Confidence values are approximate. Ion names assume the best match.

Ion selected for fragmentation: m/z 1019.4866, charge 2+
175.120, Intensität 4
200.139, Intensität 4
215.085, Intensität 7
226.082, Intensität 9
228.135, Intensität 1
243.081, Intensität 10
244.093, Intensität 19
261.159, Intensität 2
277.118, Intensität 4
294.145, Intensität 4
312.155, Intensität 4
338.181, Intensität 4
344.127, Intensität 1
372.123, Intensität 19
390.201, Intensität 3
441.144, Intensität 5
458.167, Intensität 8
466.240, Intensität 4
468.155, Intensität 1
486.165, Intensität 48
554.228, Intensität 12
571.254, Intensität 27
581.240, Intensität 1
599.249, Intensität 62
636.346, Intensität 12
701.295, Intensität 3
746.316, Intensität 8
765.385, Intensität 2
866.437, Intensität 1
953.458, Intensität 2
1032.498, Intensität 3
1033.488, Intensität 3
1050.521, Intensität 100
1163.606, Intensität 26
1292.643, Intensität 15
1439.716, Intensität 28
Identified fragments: y1 = 175.120, int NI-CO = 200.139, a2 = 215.085, int EN-H2O = 226.082, int NI = 228.135, b2 = 243.081, int EN = 244.093, int IF = 261.159, int FE = 277.118, y2 = 338.181, a3 = 344.127, b3 = 372.123, int IFE = 390.201, a4 = 458.167, y3 = 466.240, b4-H2O = 468.155, b4 = 486.165, a5 = 571.254, b5-H2O = 581.240, b5 = 599.249, y5 = 636.346, b6 = 746.316, y6 = 765.385, y7 = 866.437, y9-NH3 = 1033.488, y9 = 1050.521, y10 = 1163.606, y11 = 1292.643, y12 = 1439.716
Best candidate: C[Pyro-carbamidomethyl]VENIFELPSTEGLQYR [0.75]

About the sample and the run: Organism(s): Verticillium dahliae JR2. Sample details: strain: JR2; material: mycelium; medium: potato dextrose medium; time: 5 days growth; extract: GFP-Trap pull-down eluate. The digesting enzyme was trypsin. The measurements were made on Q Exactive HF. Fragments with a clear isotope pattern were recalculated as singly charged ions.